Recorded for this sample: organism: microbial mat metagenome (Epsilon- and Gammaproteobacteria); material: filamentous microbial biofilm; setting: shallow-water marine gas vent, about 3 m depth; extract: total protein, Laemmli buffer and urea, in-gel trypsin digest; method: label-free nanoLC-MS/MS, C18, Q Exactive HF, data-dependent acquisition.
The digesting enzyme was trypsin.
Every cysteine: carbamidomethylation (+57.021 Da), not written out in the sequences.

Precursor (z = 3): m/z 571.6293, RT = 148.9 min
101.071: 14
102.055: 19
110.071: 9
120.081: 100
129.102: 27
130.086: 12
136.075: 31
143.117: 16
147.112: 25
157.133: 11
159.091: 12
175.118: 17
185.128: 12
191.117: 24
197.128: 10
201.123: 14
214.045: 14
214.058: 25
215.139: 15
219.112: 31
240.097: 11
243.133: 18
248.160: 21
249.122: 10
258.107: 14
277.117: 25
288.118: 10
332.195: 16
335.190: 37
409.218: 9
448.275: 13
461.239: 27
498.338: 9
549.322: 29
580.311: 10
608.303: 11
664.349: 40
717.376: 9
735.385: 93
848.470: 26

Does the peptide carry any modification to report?
Nope.

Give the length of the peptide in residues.
Number of residues: 15.

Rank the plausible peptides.
#1 FALEFEQIADTLSTK (very high)

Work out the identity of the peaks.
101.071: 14 [Imm-Q]
102.055: 19 [Imm-E]
110.071: 9 [n/a]
120.081: 100 [Imm-F]
129.102: 27 [y1-H2O]
130.086: 12 [y1-NH3]
136.075: 31 [n/a]
143.117: 16 [n/a]
147.112: 25 [y1]
157.133: 11 [int(AL-CO)]
159.091: 12 [n/a]
175.118: 17 [n/a]
185.128: 12 [int(AL)]
191.117: 24 [a2]
197.128: 10 [int(TL-H2O)]
201.123: 14 [int(LS)]
214.045: 14 [n/a]
214.058: 25 [n/a]
215.139: 15 [int(TL)]
219.112: 31 [b2]
240.097: 11 [int(EQ-H2O)]
243.133: 18 [int(LE)]
248.160: 21 [y2]
249.122: 10 [int(EF-CO)]
258.107: 14 [int(EQ)]
277.117: 25 [int(EF)]
288.118: 10 [int(ADT)]
332.195: 16 [b3]
335.190: 37 [y3]
409.218: 9 [n/a]
448.275: 13 [y4]
461.239: 27 [b4]
498.338: 9 [n/a]
549.322: 29 [y5]
580.311: 10 [a5]
608.303: 11 [b5]
664.349: 40 [y6]
717.376: 9 [y7-H2O]
735.385: 93 [y7]
848.470: 26 [y8]

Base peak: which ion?
It is Imm-F at m/z 120.081: the immonium ion of phenylalanine.